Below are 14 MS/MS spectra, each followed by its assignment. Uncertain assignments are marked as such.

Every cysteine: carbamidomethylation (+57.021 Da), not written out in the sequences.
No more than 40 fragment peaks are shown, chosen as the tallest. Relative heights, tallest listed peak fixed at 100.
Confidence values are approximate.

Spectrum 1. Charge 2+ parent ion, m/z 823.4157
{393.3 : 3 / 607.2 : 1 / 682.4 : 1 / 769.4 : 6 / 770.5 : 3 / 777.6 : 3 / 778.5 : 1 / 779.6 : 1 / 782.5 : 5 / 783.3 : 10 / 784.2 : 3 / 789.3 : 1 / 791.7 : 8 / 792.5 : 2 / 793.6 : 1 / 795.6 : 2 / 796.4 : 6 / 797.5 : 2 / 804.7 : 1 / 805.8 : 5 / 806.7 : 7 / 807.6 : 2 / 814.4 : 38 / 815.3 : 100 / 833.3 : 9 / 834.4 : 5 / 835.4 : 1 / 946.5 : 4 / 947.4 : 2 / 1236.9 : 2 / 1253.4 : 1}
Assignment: QLESNKIPEVDM(+15.99)AR
Reliability: 90%
PTMs: oxidation on M12 | Molecular formula: C68H116N20O25S | Organism: Mus musculus | Order not shown by the fragments: Q1-K6, P8-E9, V10-D11, M12-R14
Peaks accounted for:
393.3,y3
607.2,y5
833.3,y7
946.5,y8
796.4,b7-NH3
814.4,parent-H2O^2
815.3,parent-NH3^2
797.5,b7-NH3 13C
834.4,y7 13C
947.4,y8 13C

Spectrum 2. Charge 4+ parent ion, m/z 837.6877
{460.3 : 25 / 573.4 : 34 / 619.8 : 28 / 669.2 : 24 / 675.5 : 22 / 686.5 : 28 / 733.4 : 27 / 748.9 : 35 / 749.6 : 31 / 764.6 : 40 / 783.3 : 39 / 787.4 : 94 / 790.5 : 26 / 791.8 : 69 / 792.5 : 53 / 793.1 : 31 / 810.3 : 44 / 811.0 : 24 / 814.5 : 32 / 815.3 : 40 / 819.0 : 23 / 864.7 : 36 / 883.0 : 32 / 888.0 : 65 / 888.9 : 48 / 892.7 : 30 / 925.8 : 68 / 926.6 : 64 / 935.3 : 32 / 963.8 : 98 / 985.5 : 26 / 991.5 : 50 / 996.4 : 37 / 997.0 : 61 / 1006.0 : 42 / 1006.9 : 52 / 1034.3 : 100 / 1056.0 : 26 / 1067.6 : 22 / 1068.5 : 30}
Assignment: LAPITSDPTEAAAVGAVEASFKCCSGAIIVLTK
Reliability: 90%
PTMs: only the fixed ones | Molecular formula: C146H243N37O48S2 | Organism: Mus musculus | Order not shown by the fragments: L1-I4, T5-A13, G15-A16, E18-A19, S20-F21, K22-S25, G26-A27, V30-K33
Peaks accounted for:
460.3,y4
573.4,y5
686.5,y6
814.5,y8
675.5,y12^2
892.7,y16^2
1006.0,y19^2
1056.0,y20^2
985.5,y29^3
619.8,b13^2
733.4,b16^2
783.3,b17^2
883.0,b19^2
1068.5,a11

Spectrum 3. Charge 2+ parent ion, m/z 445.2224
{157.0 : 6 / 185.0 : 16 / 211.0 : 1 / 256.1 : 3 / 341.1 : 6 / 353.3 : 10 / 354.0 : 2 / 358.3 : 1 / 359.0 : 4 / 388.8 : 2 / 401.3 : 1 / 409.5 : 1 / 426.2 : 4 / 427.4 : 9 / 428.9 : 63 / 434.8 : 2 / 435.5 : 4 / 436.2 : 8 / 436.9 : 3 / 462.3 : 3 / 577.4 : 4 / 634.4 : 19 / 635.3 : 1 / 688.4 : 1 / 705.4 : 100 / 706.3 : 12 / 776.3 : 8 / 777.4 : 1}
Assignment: LAAGDNNSK
Reliability: 99%
PTMs: none | Molecular formula: C35H60N12O15 | Organism: Mus musculus | Order not shown by the fragments: N6-K9
Peaks accounted for:
462.3,y4
577.4,y5
634.4,y6
705.4,y7
353.3,y7^2
776.3,y8
185.0,b2
256.1,b3
157.0,a2
436.2,parent-H2O^2
635.3,y6 13C
706.3,y7 13C
777.4,y8 13C

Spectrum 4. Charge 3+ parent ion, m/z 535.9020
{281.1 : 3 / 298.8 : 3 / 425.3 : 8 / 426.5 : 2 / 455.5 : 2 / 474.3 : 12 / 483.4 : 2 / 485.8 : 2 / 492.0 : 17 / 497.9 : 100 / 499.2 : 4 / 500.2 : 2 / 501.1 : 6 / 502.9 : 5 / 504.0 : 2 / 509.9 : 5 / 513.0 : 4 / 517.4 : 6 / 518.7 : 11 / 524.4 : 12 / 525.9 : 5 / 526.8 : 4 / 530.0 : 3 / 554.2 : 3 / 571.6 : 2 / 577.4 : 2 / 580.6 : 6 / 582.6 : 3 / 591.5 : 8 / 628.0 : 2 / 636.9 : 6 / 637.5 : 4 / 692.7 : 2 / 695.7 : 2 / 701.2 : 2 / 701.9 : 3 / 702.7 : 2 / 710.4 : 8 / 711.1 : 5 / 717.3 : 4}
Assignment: no confident match

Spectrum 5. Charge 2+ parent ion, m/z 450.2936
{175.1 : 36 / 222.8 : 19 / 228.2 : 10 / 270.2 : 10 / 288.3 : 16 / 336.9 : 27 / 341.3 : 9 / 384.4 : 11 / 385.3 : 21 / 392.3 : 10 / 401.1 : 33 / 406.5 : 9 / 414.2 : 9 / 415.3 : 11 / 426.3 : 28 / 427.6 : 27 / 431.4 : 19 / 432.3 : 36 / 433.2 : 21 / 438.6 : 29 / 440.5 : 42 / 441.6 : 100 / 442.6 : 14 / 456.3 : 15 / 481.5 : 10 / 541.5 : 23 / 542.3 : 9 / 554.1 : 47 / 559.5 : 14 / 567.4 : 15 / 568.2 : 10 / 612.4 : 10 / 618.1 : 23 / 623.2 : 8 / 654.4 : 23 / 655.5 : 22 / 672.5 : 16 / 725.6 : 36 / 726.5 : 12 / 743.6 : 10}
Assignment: unassigned

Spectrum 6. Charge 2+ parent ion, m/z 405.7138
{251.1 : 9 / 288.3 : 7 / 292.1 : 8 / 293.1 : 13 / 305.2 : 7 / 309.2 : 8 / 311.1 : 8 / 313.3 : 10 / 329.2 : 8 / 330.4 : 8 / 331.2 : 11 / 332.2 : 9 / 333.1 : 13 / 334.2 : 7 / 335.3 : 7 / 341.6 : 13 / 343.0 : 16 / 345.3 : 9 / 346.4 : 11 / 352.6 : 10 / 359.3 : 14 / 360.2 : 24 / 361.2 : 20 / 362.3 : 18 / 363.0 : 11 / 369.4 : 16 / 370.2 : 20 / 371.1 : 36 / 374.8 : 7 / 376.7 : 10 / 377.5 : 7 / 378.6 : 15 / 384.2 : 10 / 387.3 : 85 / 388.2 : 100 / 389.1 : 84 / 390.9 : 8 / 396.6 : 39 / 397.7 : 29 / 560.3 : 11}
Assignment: unknown

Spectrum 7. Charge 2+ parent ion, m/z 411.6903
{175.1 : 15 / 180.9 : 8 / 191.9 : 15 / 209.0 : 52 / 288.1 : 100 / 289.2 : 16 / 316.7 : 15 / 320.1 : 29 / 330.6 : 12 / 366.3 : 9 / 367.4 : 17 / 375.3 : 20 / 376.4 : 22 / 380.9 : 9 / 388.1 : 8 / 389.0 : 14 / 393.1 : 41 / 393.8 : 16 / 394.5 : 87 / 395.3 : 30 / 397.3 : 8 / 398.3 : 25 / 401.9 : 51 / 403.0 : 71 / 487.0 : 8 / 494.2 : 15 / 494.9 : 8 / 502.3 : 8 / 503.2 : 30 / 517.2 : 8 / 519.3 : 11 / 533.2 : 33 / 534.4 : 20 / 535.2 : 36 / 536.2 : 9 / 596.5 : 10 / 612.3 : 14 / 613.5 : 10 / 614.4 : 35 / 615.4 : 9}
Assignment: unidentified

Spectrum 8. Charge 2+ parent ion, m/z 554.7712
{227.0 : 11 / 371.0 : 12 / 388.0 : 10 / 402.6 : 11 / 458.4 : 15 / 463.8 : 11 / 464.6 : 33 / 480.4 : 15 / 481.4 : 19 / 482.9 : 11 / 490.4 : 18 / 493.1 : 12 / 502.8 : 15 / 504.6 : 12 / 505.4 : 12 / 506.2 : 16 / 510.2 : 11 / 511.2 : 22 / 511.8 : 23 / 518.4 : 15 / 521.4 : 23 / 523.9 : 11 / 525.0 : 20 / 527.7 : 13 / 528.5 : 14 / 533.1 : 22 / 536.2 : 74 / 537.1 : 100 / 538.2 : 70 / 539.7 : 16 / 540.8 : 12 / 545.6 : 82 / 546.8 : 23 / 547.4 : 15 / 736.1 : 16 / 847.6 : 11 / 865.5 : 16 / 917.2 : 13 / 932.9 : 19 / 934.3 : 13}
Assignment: SRESSQATSR
Reliability: 90%
PTMs: none | Molecular formula: C41H73N17O19 | Organism: Mus musculus | Order not shown by the fragments: S4-S9
Peaks accounted for:
736.1,y7
865.5,y8
511.2,y9^2
934.3,b9
227.0,b2-NH3
917.2,b9-NH3
545.6,parent-H2O^2

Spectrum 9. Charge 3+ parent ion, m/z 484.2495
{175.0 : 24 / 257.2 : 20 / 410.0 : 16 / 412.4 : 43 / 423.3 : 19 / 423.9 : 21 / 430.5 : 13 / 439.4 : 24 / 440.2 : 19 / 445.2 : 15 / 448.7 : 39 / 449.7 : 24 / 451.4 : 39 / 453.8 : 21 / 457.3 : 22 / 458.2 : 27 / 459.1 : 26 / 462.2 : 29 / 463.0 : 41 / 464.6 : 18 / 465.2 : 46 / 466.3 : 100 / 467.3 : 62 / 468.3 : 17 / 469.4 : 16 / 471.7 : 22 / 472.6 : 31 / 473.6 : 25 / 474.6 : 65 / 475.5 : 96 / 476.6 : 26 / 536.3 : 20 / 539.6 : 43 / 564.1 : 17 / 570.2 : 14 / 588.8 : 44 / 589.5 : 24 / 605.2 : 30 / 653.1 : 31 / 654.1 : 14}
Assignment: GRQHGPNVCAVQK
Reliability: 85%
Next best: something unlisted [15%]
PTMs: only the fixed ones | Molecular formula: C59H99N23O18S | Organism: Mus musculus | Order not shown by the fragments: G1-G5, N7-V8
Peaks accounted for:
445.2,y4
605.2,y5
410.0,y7^2
458.2,y8^2
536.3,b5
423.9,b8^2
539.6,b10^2
588.8,b11^2
653.1,b12^2
257.2,y2-H2O
462.2,b4-NH3

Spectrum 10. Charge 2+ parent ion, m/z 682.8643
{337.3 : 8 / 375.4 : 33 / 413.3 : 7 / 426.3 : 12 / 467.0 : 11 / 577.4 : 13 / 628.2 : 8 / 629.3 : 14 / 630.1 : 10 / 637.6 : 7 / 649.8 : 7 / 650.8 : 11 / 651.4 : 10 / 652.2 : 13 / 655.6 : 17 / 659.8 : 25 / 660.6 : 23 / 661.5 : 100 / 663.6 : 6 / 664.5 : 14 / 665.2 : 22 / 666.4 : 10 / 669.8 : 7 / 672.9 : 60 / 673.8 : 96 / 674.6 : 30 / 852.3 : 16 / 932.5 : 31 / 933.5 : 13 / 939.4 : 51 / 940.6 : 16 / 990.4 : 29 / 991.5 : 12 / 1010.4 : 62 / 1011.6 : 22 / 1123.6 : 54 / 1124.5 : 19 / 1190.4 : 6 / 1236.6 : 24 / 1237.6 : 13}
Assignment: no peptide assigned

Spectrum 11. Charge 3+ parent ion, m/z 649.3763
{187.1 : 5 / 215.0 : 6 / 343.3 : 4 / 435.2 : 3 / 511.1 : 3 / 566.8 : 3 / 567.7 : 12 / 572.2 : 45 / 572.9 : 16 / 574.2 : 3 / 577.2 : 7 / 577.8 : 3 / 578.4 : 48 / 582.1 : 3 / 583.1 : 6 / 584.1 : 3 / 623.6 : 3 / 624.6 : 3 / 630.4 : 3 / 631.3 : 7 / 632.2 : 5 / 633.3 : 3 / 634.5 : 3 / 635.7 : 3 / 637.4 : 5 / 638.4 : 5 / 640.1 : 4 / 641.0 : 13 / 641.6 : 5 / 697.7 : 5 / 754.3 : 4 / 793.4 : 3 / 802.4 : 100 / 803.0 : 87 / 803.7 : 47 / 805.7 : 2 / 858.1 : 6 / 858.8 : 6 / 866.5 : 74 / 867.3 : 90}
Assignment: TLQPLLFINSAKFQTPK
Reliability: 90%
PTMs: none | Molecular formula: C92H148N22O24 | Organism: Mus musculus | Order not shown by the fragments: T1-L2, P4-L5, I8-K17
Peaks accounted for:
567.7,y10^2
641.0,y11^2
697.7,y12^2
802.4,y14^2
866.5,y15^2
578.4,y15^3
343.3,b3
187.1,a2

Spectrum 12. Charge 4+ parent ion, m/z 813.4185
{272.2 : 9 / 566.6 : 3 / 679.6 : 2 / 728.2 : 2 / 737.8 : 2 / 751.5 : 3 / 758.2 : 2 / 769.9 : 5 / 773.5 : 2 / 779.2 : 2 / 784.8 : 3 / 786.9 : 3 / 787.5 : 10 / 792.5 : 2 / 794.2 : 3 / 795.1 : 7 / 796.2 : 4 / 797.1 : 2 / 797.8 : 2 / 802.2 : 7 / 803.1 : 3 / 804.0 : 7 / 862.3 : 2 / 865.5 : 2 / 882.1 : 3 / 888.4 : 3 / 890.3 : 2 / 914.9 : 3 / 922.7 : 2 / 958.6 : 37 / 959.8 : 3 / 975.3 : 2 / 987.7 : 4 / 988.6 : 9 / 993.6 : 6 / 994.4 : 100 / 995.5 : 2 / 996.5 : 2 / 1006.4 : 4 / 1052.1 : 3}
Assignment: unassigned

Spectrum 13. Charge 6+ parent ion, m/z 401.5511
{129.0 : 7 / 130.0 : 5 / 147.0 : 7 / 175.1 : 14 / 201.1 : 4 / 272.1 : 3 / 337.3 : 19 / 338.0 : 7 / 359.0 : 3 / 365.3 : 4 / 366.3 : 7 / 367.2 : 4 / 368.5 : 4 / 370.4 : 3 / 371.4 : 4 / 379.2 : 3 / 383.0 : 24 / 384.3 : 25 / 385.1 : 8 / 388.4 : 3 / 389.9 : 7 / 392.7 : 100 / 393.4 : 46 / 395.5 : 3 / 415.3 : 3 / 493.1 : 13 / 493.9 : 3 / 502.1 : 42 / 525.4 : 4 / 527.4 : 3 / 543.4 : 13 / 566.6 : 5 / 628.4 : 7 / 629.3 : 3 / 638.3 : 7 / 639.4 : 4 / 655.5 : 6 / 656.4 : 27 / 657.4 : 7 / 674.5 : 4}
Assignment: not identified

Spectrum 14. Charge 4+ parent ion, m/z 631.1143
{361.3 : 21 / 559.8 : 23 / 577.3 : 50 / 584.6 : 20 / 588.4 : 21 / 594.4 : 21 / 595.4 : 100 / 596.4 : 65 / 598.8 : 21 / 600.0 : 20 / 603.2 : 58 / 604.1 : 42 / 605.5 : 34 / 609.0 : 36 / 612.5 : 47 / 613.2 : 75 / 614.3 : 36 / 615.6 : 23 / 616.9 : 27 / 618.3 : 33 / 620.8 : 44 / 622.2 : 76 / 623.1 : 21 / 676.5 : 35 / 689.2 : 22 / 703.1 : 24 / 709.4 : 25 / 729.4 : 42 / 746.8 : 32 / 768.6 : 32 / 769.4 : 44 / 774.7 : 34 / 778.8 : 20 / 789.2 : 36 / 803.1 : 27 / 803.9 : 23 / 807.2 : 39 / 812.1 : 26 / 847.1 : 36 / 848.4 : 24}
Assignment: unknown

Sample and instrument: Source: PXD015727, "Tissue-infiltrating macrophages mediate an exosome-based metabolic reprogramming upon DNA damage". Species sampled: Mus musculus. The study asks how persistent DNA damage in macrophages lacking the ERCC1-XPF repair endonuclease drives extracellular vesicle secretion and systemic metabolic changes. For proteomics, conditioned serum-free media from Ercc1-deficient (Er1F/-) and control (Er1F/+) bone marrow-derived macrophages were separated by SDS-PAGE. Each lane was cut into gel slices and analysed by label-free LC-MS/MS. Cleavage enzyme: trypsin. These spectra were measured on LTQ Orbitrap. Low-resolution MS/MS; allow 0.5 m/z on fragment masses.